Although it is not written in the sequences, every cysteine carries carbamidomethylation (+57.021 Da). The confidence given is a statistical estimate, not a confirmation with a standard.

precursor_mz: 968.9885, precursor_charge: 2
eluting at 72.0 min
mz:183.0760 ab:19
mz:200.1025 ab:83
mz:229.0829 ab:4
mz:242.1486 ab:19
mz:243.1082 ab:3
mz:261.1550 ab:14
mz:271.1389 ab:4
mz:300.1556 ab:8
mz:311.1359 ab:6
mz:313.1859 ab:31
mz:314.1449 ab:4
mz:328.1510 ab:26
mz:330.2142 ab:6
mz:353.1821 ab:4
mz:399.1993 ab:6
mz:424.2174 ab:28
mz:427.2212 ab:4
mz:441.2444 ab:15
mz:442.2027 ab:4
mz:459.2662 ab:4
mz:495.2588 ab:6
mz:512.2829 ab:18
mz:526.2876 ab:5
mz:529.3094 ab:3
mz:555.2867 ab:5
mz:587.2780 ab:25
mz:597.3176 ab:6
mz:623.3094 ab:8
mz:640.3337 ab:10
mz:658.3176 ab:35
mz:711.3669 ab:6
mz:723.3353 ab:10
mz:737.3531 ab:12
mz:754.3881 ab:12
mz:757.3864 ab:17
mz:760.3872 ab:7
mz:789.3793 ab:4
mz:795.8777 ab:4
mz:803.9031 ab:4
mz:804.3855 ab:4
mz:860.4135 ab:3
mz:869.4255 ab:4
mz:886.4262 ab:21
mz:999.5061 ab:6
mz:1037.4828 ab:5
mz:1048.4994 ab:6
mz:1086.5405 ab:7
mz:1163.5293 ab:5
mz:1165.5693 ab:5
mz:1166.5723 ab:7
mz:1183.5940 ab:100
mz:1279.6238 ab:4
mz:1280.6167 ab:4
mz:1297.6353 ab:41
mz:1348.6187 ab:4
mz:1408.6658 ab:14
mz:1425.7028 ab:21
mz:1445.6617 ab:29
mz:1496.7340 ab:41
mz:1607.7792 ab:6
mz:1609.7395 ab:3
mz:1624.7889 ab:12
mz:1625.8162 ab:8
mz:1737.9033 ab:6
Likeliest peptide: AQIQAQNPSIEVAYYNK (0.99)
Mods: none
Elemental formula: C86H133N23O28
Error: -3.4 ppm
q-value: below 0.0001
Observed mass: 1935.962 Da
Order not shown by the fragments: A1-Q2, N16-K17
Fragment matches: 183.0760 b(2)-NH3 | 200.1025 b(2) | 242.1486 internal-QI | 243.1082 internal-QN | 261.1550 y(2) | 300.1556 internal-EVA | 313.1859 b(3) | 314.1449 internal-AQN | 424.2174 y(3) | 441.2444 b(4) | 442.2027 internal-QAQN | 495.2588 b(5)-NH3 | 512.2829 b(5) | 526.2876 internal-PSIEV | 587.2780 y(4) | 623.3094 b(6)-NH3 | 640.3337 b(6) | 658.3176 y(5) | 737.3531 b(7)-NH3 | 754.3881 b(7) | 757.3864 y(6) | 803.9031 y(14)-H2O^2+ | 804.3855 y(14)-NH3^2+ | 886.4262 y(7) | 999.5061 y(8) | 1086.5405 y(9) | 1166.5723 y(10)-NH3 | 1183.5940 y(10) | 1279.6238 y(11)-H2O | 1280.6167 y(11)-NH3 | 1297.6353 y(11) | 1408.6658 y(12)-NH3 | 1425.7028 y(12) | 1496.7340 y(13) | 1607.7792 y(14)-NH3 | 1624.7889 y(14)

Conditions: The origin of the sample is Cricetulus griseus. Recorded for this sample: strain: CHO-K1 (monoclonal antibody producing); material: cells; medium: SFM-II; treatment: 37 °C (no shift). The peptides come from proteins digested with trypsin. MS2 spectra: HCD, acquired on Orbitrap Eclipse.